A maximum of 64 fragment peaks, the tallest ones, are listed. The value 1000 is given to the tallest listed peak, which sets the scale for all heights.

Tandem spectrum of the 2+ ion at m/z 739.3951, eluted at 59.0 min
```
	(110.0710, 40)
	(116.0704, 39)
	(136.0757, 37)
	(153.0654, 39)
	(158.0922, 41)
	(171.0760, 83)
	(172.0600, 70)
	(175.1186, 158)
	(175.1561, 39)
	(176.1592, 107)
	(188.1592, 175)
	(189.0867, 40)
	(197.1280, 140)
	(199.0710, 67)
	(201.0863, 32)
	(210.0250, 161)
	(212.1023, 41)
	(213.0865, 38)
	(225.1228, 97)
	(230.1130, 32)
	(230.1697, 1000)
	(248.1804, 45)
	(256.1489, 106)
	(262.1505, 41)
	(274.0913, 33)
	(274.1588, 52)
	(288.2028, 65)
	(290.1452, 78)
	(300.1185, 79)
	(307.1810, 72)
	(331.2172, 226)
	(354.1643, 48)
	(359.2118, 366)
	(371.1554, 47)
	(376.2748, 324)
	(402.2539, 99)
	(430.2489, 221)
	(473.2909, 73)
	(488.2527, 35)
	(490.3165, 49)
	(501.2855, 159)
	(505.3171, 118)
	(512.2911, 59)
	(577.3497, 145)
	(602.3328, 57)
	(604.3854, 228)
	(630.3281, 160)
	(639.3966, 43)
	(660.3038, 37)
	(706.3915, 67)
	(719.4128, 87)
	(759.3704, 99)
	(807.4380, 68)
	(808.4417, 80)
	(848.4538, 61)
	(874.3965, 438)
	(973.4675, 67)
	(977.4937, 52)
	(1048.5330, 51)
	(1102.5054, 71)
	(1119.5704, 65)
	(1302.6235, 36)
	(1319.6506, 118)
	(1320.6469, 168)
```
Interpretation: [+229.1629]-EAAEQ[+0.9840]DVEK[+229.1629]
Posterior probability: 0.99
Modifications: a TMT 6/10/11-plex tag on the N-terminus, deamidation on Q5 and a TMT 6/10/11-plex tag on K9 | Molecular formula: C57[13C]8H106N12[15N]2O24 | Share of listed intensity explained: 57% | Backbone bonds with an ion: 8 of 8 | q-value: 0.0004 | Source protein: Large ribosomal subunit protein eL13 (RPL13, P26373) | Position in protein: 201-209 | Taxon: Homo sapiens | Order not shown by the fragments: none
Ion assignments: 201.0863 [internal AE]; 230.1697 [tag ion]; 331.2172 [a1]; 359.2118 [b1]; 376.2748 [y1]; 402.2539 [a2]; 430.2489 [b2]; 473.2909 [a3]; 501.2855 [b3]; 505.3171 [y2]; 602.3328 [a4]; 604.3854 [y3]; 630.3281 [b4]; 719.4128 [y4]; 759.3704 [b5]; 848.4538 [y5]; 874.3965 [b6]; 973.4675 [b7]; 977.4937 [y6]; 1048.5330 [y7]; 1102.5054 [b8]; 1119.5704 [y8]

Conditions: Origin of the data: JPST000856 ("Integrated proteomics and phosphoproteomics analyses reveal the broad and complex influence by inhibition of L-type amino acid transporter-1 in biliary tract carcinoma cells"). The sample is from Homo sapiens. Recorded for this sample: strain: KKU-100; material: biliary tract cancer cells; extract: whole proteome. The digestion used trypsin. The spectra were recorded on Q Exactive.